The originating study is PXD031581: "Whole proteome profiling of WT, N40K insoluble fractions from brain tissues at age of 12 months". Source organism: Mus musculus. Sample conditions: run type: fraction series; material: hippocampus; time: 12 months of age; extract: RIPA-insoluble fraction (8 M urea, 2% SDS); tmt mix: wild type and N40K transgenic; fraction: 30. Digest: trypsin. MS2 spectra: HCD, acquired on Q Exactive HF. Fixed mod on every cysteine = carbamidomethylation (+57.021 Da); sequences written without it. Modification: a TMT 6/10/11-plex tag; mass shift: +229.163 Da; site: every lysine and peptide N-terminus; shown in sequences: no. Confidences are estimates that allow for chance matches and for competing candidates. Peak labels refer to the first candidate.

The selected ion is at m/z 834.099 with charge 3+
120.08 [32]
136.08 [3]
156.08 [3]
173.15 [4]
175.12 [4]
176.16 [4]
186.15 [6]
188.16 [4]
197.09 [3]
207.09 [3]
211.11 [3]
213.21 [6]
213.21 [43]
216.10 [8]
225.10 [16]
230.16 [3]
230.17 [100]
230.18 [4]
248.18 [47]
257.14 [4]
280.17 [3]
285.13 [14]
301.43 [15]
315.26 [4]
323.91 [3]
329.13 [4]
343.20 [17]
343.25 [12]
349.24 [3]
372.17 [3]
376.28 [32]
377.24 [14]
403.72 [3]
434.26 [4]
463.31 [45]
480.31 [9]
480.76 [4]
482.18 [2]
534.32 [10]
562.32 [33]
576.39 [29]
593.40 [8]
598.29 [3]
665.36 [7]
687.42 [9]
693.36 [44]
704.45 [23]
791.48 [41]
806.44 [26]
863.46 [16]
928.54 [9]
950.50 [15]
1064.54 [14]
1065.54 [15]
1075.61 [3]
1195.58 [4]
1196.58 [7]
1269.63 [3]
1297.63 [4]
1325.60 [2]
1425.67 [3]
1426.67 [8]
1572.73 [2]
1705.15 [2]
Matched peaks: [(230.17, "whole tag"), (463.31, "y2"), (693.36, "b4"), (791.48, "y5"), (562.32, "b3"), (120.08, "Imm-F"), (376.28, "y1"), (576.39, "y3"), (806.44, "b5"), (704.45, "y4"), (225.10, "internal HS"), (863.46, "b6"), (950.50, "b7"), (1065.54, "b8 M+1"), (1064.54, "b8"), (285.13, "internal FH"), (377.24, "b1"), (534.32, "a3"), (687.42, "y4-NH3"), (928.54, "y6"), (216.10, "internal SQ"), (665.36, "a4"), (1195.58, "b9"), (257.14, "internal FH-CO"), (434.26, "b2"), (349.24, "a1"), (207.09, "internal HS-H2O"), (372.17, "internal FHS"), (1425.67, "b11"), (1075.61, "y7"), (1572.73, "b12")]
ID: FGQMLGSNMTEFHSQISK
Match confidence: 0.99
Formula: C104[13C]8H176N26[15N]2O32S2 | Calculated monoisotopic mass: 2499.2656 Da | Protein match: Cytoplasmic dynein 1 heavy chain 1 (Dync1h1, Q9JHU4) | Position in protein: 1129-1146 | Species: Mus musculus | Precursor neutral mass: 2499.275 Da | Order taken from the database: T10-E11